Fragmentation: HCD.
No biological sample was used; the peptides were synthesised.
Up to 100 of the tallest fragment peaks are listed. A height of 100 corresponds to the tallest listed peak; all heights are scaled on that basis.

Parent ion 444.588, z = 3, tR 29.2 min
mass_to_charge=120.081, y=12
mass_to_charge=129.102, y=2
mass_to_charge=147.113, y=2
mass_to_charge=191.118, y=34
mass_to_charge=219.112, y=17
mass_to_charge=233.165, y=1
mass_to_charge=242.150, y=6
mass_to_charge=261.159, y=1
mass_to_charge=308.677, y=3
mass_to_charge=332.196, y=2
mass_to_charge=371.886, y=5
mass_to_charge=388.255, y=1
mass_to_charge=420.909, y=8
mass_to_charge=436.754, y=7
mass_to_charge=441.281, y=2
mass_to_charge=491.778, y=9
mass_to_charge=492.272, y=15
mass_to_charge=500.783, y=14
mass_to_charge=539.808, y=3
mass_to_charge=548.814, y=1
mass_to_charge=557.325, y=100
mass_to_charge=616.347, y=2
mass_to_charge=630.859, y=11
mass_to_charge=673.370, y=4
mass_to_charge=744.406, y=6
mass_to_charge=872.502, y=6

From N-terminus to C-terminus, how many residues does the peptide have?
Length: 12 residues.

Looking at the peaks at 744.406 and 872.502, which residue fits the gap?
The match is lysine (K): gap 128.096, residue mass 128.095.

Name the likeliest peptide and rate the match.
AFLQKAGPMLQK
Assignment confidence: 99%

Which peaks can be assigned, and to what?
y10^2+ 557.325
a2 191.118
b2 219.112
y9-NH3^2+ 492.272
y9^2+ 500.783
immonium F 120.081
y11^2+ 630.859
y11^3+ 420.909
y8^2+ 436.754
y7 744.406
internal LQ 242.150
y8 872.502
y10^3+ 371.886
y6 673.370
y5^2+ 308.677
y5 616.347
y1-H2O 129.102
b3 332.196
y1 147.113
internal LQKA 441.281
y10-NH3^2+ 548.814
internal FL-CO 233.165
y3 388.255
internal FL 261.159